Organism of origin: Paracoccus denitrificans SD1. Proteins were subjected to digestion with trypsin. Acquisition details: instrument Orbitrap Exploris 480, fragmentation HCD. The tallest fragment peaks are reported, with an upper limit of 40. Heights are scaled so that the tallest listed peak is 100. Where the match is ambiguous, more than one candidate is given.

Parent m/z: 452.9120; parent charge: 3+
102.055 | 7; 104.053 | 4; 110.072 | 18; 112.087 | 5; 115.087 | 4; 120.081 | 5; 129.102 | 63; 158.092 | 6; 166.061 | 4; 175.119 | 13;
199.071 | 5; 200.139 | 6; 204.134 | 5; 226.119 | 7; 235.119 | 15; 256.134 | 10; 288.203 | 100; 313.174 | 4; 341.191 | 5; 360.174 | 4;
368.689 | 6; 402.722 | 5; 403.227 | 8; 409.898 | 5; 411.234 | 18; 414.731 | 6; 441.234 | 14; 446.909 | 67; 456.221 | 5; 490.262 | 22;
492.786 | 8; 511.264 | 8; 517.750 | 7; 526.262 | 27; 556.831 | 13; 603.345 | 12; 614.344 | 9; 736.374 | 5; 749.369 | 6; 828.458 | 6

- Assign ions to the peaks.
  y1 +R (175.119); y2 +L (288.203); y3 +D (403.227); y4 +S (490.262); y5 +L (603.345); y7 +PQ (828.458); y7^2+ (414.731); y8^2+ +R (492.786); y9^2+ +K (556.831); y10^2+ +D (614.344); y10^3+ (409.898); y1-17 (158.092); b4-18 (511.264); b4-18^2+ (256.134); b6-18 (736.374); b6-18^2+ (368.689); b9-18^2+ (526.262); a1 (102.055); precursor-18^3+ (446.909); int PQ (226.119); immonium R-17 (112.087)

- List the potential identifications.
  EDKRPQLSDLR (0.99)